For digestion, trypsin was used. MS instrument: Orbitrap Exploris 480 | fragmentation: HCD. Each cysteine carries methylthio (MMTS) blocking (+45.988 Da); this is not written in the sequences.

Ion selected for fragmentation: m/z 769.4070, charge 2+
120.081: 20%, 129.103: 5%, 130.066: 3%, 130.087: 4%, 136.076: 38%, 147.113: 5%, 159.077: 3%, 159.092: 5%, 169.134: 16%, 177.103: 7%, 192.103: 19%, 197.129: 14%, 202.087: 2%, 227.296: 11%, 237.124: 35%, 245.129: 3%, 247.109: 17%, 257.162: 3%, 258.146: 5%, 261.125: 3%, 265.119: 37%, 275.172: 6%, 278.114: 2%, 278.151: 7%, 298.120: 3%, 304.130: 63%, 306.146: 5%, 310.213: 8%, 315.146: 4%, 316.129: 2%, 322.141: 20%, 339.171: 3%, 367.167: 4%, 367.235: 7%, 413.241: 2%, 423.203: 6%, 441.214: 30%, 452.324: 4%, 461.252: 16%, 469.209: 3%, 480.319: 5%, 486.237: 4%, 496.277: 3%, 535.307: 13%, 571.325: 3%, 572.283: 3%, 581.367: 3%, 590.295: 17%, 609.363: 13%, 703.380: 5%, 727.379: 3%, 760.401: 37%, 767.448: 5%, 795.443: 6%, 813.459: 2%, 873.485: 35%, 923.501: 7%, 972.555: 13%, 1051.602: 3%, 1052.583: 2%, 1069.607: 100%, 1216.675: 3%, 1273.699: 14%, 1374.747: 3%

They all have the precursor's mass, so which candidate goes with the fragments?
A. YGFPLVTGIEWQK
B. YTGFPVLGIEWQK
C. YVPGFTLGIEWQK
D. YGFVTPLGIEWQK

B; YTGFPVLGIEWQK. b and y ions matched in the spectrum: 7 for A, 16 for B, 8 for C and 8 for D.

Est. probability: 0.99
Explained peaks: 147.113 (y1); 275.172 (y2); 461.252 (y3); 590.295 (y4); 703.380 (y5); 760.401 (y6); 873.485 (y7); 972.555 (y8); 1069.607 (y9); 535.307 (y9²⁺); 1216.675 (y10); 1273.699 (y11); 1374.747 (y12); 265.119 (b2); 322.141 (b3); 469.209 (b4); 129.103 (y1-H2O); 130.087 (y1-NH3); 257.162 (y2-H2O); 258.146 (y2-NH3); 572.283 (y4-H2O); 1051.602 (y9-H2O); 1052.583 (y9-NH3); 247.109 (b2-H2O); 304.130 (b3-H2O); 237.124 (a2); 441.214 (a4); 159.077 (internal-TG); 169.134 (internal-PV-CO); 197.129 (internal-PV); 245.129 (internal-FP); 298.120 (internal-EW-H2O); 306.146 (internal-TGF); 310.213 (internal-PVL); 315.146 (internal-WQ); 316.129 (internal-EW); 367.235 (internal-PVLG); 413.241 (internal-LGIE); 480.319 (internal-PVLGI); 486.237 (internal-GIEW); 609.363 (internal-PVLGIE); 120.081 (imm F); 136.076 (imm Y); 159.092 (imm W)